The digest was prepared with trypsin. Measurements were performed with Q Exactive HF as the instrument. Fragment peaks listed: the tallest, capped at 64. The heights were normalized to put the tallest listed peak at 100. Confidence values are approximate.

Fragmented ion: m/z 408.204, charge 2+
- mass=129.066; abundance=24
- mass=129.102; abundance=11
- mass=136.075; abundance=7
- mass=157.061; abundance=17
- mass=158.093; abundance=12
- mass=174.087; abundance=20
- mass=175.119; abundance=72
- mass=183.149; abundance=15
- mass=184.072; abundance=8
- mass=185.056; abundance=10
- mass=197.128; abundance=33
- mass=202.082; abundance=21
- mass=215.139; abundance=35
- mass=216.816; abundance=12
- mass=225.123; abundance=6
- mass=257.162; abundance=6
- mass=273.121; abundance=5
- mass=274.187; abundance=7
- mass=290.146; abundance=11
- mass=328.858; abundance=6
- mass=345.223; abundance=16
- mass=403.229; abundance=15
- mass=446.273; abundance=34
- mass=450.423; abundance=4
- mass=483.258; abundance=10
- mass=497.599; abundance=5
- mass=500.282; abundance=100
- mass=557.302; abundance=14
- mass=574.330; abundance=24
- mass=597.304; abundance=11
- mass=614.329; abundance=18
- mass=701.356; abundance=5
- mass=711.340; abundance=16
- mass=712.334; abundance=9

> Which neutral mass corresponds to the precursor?
That works out to 814.393 Da: (m/z − 1.00728) × 2.

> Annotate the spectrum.
175.119 -> y1 +R | 290.146 -> y2 +D | 403.229 -> y3 +L | 500.282 -> y4 +P | 614.329 -> y5 +N | 701.356 -> y6 +S | 202.082 -> b2 +NS | 158.093 -> y1-NH3 | 273.121 -> y2-NH3 | 483.258 -> y4-NH3 | 597.304 -> y5-NH3 | 184.072 -> b2-H2O | 185.056 -> b2-NH3 | 174.087 -> a2

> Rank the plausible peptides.
NSNPLDR, probability 0.99